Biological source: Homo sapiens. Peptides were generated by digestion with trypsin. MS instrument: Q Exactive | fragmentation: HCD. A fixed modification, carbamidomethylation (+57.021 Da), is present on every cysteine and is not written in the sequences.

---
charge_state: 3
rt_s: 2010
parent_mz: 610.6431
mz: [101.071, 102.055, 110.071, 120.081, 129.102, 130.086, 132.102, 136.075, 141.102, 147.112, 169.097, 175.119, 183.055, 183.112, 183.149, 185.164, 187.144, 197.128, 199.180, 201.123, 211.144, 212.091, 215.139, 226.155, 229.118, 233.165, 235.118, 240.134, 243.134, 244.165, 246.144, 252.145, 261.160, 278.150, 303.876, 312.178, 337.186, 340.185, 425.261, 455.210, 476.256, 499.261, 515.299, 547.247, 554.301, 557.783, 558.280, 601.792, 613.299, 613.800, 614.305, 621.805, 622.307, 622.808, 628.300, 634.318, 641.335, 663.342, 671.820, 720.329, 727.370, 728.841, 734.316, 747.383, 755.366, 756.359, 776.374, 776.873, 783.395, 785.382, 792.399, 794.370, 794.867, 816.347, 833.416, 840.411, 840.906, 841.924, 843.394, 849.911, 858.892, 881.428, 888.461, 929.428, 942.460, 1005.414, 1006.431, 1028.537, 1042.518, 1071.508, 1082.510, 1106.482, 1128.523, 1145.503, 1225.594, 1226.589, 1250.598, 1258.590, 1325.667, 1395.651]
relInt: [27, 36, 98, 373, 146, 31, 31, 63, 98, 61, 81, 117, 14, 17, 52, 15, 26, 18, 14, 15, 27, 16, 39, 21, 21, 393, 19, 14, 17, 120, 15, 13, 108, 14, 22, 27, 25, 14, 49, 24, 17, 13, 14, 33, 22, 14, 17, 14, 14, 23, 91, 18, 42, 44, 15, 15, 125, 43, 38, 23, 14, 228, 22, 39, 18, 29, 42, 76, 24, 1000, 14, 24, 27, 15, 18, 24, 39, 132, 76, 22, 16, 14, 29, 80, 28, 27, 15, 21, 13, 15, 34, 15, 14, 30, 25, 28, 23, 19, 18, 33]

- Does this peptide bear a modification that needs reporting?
  Negative.

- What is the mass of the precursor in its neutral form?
  Using (m/z − 1.00728) × 3, the mass is 1828.907 Da.

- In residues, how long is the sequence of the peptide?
  A total of 15 residues.

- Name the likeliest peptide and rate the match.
  FIINDREVSDSEIHR (confidence 99%)

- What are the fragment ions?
  immonium E (102.055) | immonium H (110.071) | immonium F (120.081) | y1 (175.119) | EV-CO internal (201.123) | EI-CO internal (215.139) | EV internal (229.118) | a2 (233.165) | EI internal (243.134) | b2 (261.160) | y2 (312.178) | y3 (425.261) | INDR internal (499.261) | y4 (554.301) | y10^2+ (614.305) | y5 (641.335) | y11^2+ (671.820) | y12-NH3^2+ (720.329) | y12^2+ (728.841) | y6 (756.359) | y13-H2O^2+ (776.374) | y13-NH3^2+ (776.873) | y13^2+ (785.382) | y14-NH3^2+ (833.416) | y14^2+ (841.924) | y7 (843.394) | b7 (888.461) | y8 (942.460) | y9 (1071.508)

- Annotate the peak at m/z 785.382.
  You are looking at y13^2+ at m/z 785.382, which corresponds to the last 13 residues (INDREVSDSEIHR), charge 2+.

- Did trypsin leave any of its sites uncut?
  1 altogether: after R6.

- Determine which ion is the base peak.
  Identity of m/z 785.382: y13^2+ - the last 13 residues (INDREVSDSEIHR), charge 2+.

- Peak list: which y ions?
  y1, y2, y3, y4, y5, y6, y7, y8, y9, y10, y11, y12, y13 and y14.